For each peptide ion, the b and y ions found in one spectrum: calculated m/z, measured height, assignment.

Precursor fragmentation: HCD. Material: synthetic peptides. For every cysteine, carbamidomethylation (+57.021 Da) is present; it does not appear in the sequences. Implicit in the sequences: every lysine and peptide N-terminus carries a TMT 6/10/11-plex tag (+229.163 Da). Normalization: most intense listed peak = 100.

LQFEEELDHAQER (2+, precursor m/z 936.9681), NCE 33
175.119 16 y1
343.254 23 b1
432.220 4 y3
471.313 20 b2
503.257 7 y4
618.381 7 b3
640.316 100 y5
685.843 5 b9^2
721.362 9 b10^2
747.424 9 b4
785.391 4 b11^2
849.912 7 b12^2
868.427 7 y7
876.466 11 b5
997.470 5 y8
1005.509 10 b6
1118.593 5 b7
1233.620 49 b8
1402.623 8 y11
1530.682 9 y12

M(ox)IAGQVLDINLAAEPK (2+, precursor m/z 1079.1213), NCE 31
376.276 5 y1
377.206 9 b1
473.328 100 y2
490.290 6 b2
561.327 7 b3
602.371 13 y3
618.348 2 b4
673.408 13 y4
744.445 11 y5
746.407 7 b5
845.475 7 b6
857.529 4 y6
958.559 3 b7
971.572 8 y7
1073.586 8 b8
1084.656 9 y8
1186.670 3 b9
1199.683 4 y9
1300.713 1 b10
1312.767 4 y10
1411.836 2 y11
1413.797 1 b11
1684.914 1 b14

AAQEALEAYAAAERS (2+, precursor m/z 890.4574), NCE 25
262.151 52 y2
301.207 64 b1
372.244 56 b2
391.194 10 y3
462.231 20 y4
500.303 39 b3
533.268 20 y5
604.305 17 y6
629.346 59 b4
700.383 33 b5
767.368 21 y7
813.467 32 b6
837.936 100 b14^2
942.509 47 b7
967.448 19 y9
1013.547 20 b8
1080.532 11 y10
1151.569 25 y11
1176.610 10 b9
1247.647 9 b10
1280.612 11 y12
1318.684 8 b11
1408.670 8 y13
1479.707 8 y14

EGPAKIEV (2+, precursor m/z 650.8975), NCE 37
359.213 79 b1
360.213 8 y3
416.234 33 b2
443.284 2 y6^2
471.295 78 b5^2
471.795 26 y7^2
513.287 2 b3
527.837 51 b6^2
584.324 16 b4
592.358 100 b7^2
717.471 13 y4
885.561 19 y6
941.582 4 b5
942.582 46 y7

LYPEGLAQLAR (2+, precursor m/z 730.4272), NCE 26
175.119 35 y1
246.156 4 y2
343.254 100 b1
359.240 3 y3
477.772 4 y9^2
506.318 100 b2
558.336 4 y5
559.304 6 y10^2
603.370 1 b3
671.420 9 y6
728.441 23 y7
732.413 16 b4

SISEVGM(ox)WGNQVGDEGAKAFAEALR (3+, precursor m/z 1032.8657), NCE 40
175.119 53 y1
288.203 10 y2
317.202 55 b1
359.240 35 y3
430.286 33 b2
488.283 8 y4
517.318 30 b3
559.320 16 y5
567.845 4 y8^2
603.364 3 y9^2
631.875 25 y10^2
646.361 100 b4
696.396 51 y11^2
706.388 16 y6
745.429 56 b5
753.909 4 y12^2
777.425 24 y7
782.420 13 y13^2
802.451 76 b6
831.954 10 y14^2
895.984 5 y15^2
949.486 23 b7
953.005 5 y16^2
981.516 14 y17^2
1074.555 9 y18^2
1134.683 8 y8
1192.587 3 b9
1262.742 23 y10
1391.784 22 y11
1506.811 6 y12
1563.833 29 y13

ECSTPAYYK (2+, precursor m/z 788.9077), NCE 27
359.213 37 b1
376.276 34 y1
519.243 13 b2
539.339 33 y2
606.275 17 b3
702.402 19 y3
707.323 82 b4
773.440 8 y4
870.492 100 y5
875.413 15 b6
971.540 17 y6
1038.476 22 b7
1058.572 15 y7
1201.540 12 b8
1218.603 22 y8

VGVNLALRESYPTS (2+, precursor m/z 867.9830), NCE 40
207.098 26 y2
304.150 71 y3
329.239 83 b1
386.260 93 b2
467.214 8 y4
485.328 45 b3
526.843 21 b8^2
591.364 13 b9^2
599.371 100 b4
634.880 25 b10^2
712.456 61 b5
716.411 10 b11^2
764.938 6 b12^2
783.493 91 b6
815.462 5 b13^2
839.389 10 y7
896.577 26 b7
952.473 8 y8
1023.511 13 y9
1136.595 7 y10
1250.638 13 y11
1349.706 5 y12
1406.727 28 y13
1431.816 3 b11